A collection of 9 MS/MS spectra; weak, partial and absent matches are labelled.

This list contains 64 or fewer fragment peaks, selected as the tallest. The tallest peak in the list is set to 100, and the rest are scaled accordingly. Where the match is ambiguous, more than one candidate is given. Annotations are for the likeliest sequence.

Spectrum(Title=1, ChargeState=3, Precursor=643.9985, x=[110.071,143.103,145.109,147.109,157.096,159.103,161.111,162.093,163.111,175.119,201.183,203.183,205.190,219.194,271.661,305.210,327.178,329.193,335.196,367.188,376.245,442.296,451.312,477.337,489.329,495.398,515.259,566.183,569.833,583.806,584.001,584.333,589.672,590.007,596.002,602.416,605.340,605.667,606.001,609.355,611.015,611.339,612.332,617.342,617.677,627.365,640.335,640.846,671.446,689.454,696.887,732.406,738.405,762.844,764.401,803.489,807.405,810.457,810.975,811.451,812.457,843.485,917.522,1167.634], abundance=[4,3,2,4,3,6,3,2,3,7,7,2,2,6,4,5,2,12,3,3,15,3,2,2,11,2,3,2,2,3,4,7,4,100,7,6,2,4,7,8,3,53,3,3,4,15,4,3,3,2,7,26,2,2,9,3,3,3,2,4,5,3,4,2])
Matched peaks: y1 +R at 175.119, y3 +PG at 329.193, y6²⁺ +TM[Oxidation]R at 367.188, b1 +[iTRAQ8plex]-A at 376.245, b2 +L at 489.329, b3 +L at 602.416, b4 +S at 689.454, b5 +N at 803.489, b6 +N at 917.522, y9-H3PO4²⁺ at 515.259, b4-H2O at 671.446, precursor-H3PO4³⁺ at 611.339, tag ion at 305.210
Top candidate: [iTRAQ8plex]-ALLSNNLS[Phospho]TM[Oxidation]RPGR
Confidence: very likely, 85%
Competing matches: [iTRAQ8plex]-ALLSNNLST[Phospho]M[Oxidation]RPGR (long shot, 10%)

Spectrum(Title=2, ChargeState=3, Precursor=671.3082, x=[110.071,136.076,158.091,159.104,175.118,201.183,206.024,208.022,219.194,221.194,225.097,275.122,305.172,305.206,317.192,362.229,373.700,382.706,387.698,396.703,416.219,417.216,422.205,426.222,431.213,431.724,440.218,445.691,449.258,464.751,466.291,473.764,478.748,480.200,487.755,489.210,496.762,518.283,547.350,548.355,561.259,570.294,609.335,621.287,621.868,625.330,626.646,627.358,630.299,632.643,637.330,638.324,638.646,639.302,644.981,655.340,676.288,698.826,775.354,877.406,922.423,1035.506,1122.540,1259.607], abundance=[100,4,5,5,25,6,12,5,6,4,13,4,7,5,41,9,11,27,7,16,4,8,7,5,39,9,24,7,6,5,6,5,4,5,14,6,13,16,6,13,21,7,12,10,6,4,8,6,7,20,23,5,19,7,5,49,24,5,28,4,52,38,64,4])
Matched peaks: y1 +R at 175.118, y3 +AA at 317.192, y5 +ED at 561.259, y6 +D at 676.288, y7 +V at 775.354, y8 +F at 922.423, y9 +L at 1035.506, y10 +S at 1122.540, y11 +H at 1259.607, y11²⁺ at 630.299, y12²⁺ +H at 698.826, b1 +[iTRAQ8plex]-G at 362.229, b2 +S at 449.258, b5²⁺ +S[Phospho]HH at 445.691, b6²⁺ +S at 489.210, y1-NH3 at 158.091, y11-H2O²⁺ at 621.287, b3-H3PO4 at 518.283, b4-H3PO4 at 655.340, b5-H3PO4²⁺ at 396.703, b6-H3PO4²⁺ at 440.218, b6-H2O²⁺ at 480.200, b7-H3PO4²⁺ at 496.762, b8-H3PO4²⁺ at 570.294, precursor-H3PO4³⁺ at 638.646, internal HS at 225.097, internal HH at 275.122, immonium H at 110.071
Top candidate: [iTRAQ8plex]-GSS[Phospho]HHSLFVDEDAAR
Confidence: very likely, 95%
Competing matches: [iTRAQ8plex]-GS[Phospho]SHHSLFVDEDAAR (long shot, 5%)

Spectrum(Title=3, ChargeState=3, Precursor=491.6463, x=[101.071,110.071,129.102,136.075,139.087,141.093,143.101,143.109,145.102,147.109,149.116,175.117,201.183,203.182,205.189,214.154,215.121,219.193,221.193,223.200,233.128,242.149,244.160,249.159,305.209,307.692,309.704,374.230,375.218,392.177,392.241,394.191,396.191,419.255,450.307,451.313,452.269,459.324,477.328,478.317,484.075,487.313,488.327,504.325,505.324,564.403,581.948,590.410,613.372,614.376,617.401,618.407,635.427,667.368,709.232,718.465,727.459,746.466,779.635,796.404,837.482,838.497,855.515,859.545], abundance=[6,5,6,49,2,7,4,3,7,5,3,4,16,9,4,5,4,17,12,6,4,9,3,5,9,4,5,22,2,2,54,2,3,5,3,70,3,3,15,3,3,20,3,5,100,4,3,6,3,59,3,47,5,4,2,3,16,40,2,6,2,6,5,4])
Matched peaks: y1 +K[iTRAQ8plex] at 451.313, y2 +Y at 614.376, y2²⁺ at 307.692, y3 +L at 727.459, y4 +Q at 855.515, b1 +[iTRAQ8plex]-S at 392.241, b2 +I at 505.324, b3 +I at 618.407, b4 +Q at 746.466, b5 +L at 859.545, y4-NH3 at 838.497, b2-H2O at 487.313, a2 at 477.328, a3 at 590.410, a4 at 718.465, internal IQ-CO at 214.154, internal IQ at 242.149, immonium Q at 101.071, immonium Y at 136.075, tag ion at 305.209
Top candidate: [iTRAQ8plex]-SIIQLYK[iTRAQ8plex]
Confidence: near certain, 99%

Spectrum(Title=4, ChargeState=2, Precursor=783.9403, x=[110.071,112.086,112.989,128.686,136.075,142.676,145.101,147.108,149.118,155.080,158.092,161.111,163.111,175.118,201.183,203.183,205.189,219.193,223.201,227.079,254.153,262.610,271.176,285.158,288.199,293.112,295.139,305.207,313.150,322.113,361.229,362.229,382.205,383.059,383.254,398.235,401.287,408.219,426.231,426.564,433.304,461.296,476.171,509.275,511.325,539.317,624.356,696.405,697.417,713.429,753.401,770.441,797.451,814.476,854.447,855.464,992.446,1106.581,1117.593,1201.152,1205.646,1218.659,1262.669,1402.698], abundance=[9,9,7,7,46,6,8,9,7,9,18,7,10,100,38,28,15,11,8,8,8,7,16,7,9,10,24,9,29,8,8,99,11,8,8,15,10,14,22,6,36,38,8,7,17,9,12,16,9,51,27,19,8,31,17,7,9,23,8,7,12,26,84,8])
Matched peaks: y1 +R at 175.118, y2 +L at 288.199, y3 +L at 401.287, y7 at 713.429, y8 +T at 814.476, y10 +YE at 1106.581, y11 +V at 1205.646, b1 +[iTRAQ8plex]-G at 362.229, b2 +V at 461.296, b3 +Y at 624.356, b4 +E at 753.401, b5 +T at 854.447, y1-NH3 at 158.092, y2-NH3 at 271.176, y7-NH3 at 696.405, y8-NH3 at 797.451, a2 at 433.304, internal PG at 155.080, internal YE at 293.112, internal TPGG at 313.150, internal PGGTL at 426.231, internal PGGTLL at 539.317, immonium R-NH3 at 112.086, immonium Y at 136.075
Top candidate: [iTRAQ8plex]-GVYETPGGTLLR
Confidence: near certain, 99%

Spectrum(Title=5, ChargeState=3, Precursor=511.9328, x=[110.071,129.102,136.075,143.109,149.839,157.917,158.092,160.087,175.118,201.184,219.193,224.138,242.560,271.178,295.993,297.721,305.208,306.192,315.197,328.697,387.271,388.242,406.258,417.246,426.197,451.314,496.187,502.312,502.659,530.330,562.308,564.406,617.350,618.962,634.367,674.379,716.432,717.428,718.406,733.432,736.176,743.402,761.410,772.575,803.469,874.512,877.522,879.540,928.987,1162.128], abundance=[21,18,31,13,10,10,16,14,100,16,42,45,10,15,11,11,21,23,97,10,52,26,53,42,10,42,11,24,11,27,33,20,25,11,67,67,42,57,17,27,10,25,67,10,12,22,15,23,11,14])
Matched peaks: y1 +R at 175.118, y3 +LE at 417.246, y4 +L at 530.330, y5 +S at 617.350, y6 +G at 674.379, y7 +S at 761.410, y8 +L at 874.512, b1 +[iTRAQ8plex]-T at 406.258, y1-NH3 at 158.092, y7-H2O at 743.402, b3-H3PO4 at 562.308
Top candidate: [iTRAQ8plex]-TS[Phospho]SLSGSLLER
Confidence: toss-up, 50%
Competing matches: [iTRAQ8plex]-TSS[Phospho]LSGSLLER (toss-up, 45%)

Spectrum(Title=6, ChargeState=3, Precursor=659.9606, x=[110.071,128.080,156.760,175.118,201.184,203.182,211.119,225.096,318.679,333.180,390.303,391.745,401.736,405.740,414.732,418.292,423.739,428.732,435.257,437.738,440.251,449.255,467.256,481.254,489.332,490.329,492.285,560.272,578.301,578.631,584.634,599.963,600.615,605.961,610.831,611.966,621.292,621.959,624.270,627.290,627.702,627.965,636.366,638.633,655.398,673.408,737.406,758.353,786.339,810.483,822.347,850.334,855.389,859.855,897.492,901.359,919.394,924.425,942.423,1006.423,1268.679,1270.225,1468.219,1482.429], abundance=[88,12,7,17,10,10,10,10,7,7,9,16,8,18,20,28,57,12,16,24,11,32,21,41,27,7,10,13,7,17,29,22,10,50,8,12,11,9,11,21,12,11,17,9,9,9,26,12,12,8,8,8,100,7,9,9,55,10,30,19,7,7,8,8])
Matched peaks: y1 +R at 175.118, y3 +AS at 333.180, y6 +GSM[Oxidation] at 624.270, b1 +[iTRAQ8plex]-L at 418.292, b2 +A at 489.332, b3 +M[Oxidation] at 636.366, b4 +T at 737.406, b5²⁺ +H at 437.738, b6²⁺ +S at 481.254, y6-CH4SO at 560.272, y8-H3PO4 at 822.347, y9-H3PO4 at 919.394, y10-H3PO4 at 1006.423, b5-H2O²⁺ at 428.732, a1 at 390.303, precursor-H3PO4³⁺ at 627.290, immonium H at 110.071
Top candidate: [iTRAQ8plex]-LAM[Oxidation]THSPS[Phospho]EGSM[Oxidation]ASR
Confidence: very likely, 90%
Competing matches: [iTRAQ8plex]-LAM[Oxidation]THSPSEGS[Phospho]M[Oxidation]ASR (long shot, 10%)

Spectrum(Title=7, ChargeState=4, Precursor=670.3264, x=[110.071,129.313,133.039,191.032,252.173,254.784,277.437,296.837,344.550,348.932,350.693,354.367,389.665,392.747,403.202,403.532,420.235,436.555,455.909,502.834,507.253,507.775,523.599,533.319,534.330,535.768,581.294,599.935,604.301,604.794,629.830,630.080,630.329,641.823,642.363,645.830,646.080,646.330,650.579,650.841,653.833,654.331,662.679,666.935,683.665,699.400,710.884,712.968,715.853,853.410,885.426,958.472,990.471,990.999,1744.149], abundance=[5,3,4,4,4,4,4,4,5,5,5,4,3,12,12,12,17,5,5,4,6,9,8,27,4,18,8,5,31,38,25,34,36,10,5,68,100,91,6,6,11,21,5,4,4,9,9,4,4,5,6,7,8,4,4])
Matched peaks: y6²⁺ at 350.693, y9²⁺ +SPE at 507.253, y10²⁺ +G at 535.768, y11²⁺ +H at 604.301, y11³⁺ at 403.202, y12²⁺ +V at 653.833, b1 +[iTRAQ8plex]-D at 420.235, b2 +L at 533.319, b4-H3PO4 at 699.400, precursor-H3PO4⁴⁺ at 645.830, immonium H at 110.071, precursor-H3PO4⁴⁺ isotope at 646.080, precursor-H3PO4⁴⁺ 2nd isotope at 646.330
Top candidate: [iTRAQ8plex]-DLPS[Phospho]ISDM[Oxidation]LVHGSPESQGRPR
Confidence: likely, 65%
Competing matches: [iTRAQ8plex]-DLPSIS[Phospho]DM[Oxidation]LVHGSPESQGRPR (long shot, 25%)

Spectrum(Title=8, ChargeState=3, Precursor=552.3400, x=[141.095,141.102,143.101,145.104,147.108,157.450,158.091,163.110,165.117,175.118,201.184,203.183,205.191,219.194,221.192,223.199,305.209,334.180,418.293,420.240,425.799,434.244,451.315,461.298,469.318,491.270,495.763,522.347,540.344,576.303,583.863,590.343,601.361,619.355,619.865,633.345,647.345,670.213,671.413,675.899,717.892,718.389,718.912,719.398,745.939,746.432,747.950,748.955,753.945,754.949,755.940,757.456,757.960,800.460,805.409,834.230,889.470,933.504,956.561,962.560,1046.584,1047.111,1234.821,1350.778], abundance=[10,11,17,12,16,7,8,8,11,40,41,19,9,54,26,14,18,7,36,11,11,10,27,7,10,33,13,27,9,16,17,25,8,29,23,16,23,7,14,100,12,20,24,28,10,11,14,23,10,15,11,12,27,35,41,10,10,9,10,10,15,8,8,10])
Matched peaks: y1 +R at 175.118, y5 at 576.303, y6 +A at 647.345, y7 +A at 718.389, y8 +S at 805.409, y9²⁺ +K[iTRAQ8plex] at 619.355, b1 +[iTRAQ8plex]-L at 418.293, b2²⁺ +K[iTRAQ8plex] at 425.799, b3²⁺ +S at 469.318, b5²⁺ +AA at 540.344, b6²⁺ +S at 583.863, y1-NH3 at 158.091, tag ion at 305.209
Top candidate: [iTRAQ8plex]-LK[iTRAQ8plex]SAASLNSR
Confidence: near certain, 99%

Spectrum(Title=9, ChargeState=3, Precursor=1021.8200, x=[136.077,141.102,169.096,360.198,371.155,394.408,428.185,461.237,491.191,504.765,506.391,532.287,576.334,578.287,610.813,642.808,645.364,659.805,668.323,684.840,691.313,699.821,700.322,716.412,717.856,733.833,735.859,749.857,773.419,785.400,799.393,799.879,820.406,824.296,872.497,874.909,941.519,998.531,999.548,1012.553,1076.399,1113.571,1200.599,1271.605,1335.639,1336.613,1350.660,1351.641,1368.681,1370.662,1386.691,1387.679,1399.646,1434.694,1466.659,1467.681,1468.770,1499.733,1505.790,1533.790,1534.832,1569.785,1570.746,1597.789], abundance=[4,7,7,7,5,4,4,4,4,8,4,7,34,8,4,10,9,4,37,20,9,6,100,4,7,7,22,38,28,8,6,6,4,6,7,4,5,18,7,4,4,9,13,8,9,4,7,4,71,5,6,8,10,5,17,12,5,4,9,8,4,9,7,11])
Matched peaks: y4 at 360.198, y6 +AT at 532.287, y7 +L at 645.364, y8 +A at 716.412, y9 +G at 773.419, y10 +V at 872.497, y16 at 1466.659, y16²⁺ at 733.833, b2 +[iTRAQ8plex]-RD at 576.334, b6²⁺ at 504.765, b7²⁺ +M[Oxidation] at 578.287, b8²⁺ +E at 642.808, b9 +D at 1399.646, b9²⁺ at 700.322, b10²⁺ +V at 749.857, b11 +V at 1597.789, b11²⁺ at 799.393, y11-H3PO4 at 941.519, y12-H3PO4 at 998.531, y13-H3PO4 at 1113.571, y14-H3PO4 at 1200.599, y16-H3PO4 at 1368.681, y16-H3PO4²⁺ at 684.840, b9-CH4SO at 1335.639, b9-H2O²⁺ at 691.313, b11-CH4SO at 1533.790, a11 at 1569.785, internal PA-CO at 141.102, internal PA at 169.096, internal PASD at 371.155, immonium Y at 136.077
Top candidate: [iTRAQ8plex]-RDPATYM[Oxidation]EDVVPASDGS[Phospho]VGALATGGAR
Confidence: near certain, 99%

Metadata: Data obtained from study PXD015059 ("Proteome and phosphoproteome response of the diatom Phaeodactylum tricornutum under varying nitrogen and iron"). Biological source: Phaeodactylum tricornutum. The protease used was trypsin. Acquisition was done on LTQ Orbitrap Velos.